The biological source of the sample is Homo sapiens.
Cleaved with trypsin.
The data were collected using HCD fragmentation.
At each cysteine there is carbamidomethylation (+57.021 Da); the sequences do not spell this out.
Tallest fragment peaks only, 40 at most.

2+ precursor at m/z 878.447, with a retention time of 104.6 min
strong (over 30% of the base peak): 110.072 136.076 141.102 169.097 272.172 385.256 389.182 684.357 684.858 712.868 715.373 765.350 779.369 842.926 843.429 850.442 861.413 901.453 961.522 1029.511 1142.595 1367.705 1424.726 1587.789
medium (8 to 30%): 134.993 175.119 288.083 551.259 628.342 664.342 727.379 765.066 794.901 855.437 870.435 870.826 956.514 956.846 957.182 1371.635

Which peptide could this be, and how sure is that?
APYGPQLQWSQDLPR
Conf.: 99%

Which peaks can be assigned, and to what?
y1 (175.12), y2 (272.17), y3 (385.26), y5 (628.34), y6 (715.37), y7 (901.45), y8 (1029.51), y9 (1142.60), y11 (1367.71), y11++ (684.36), y12 (1424.73), y12++ (712.87), y13 (1587.79), y14++ (842.93), b2 (169.10), b4 (389.18), b7 (727.38), b8 (855.44), b12 (1371.64), a2 (141.10), Y immonium (136.08), y11++ isotope (684.86), y14++ isotope (843.43)

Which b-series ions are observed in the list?
b2, b4, b7, b8 and b12.

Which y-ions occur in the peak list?
y1, y2, y3, y5, y6, y7, y8, y9, y11, y12, y13 and y14.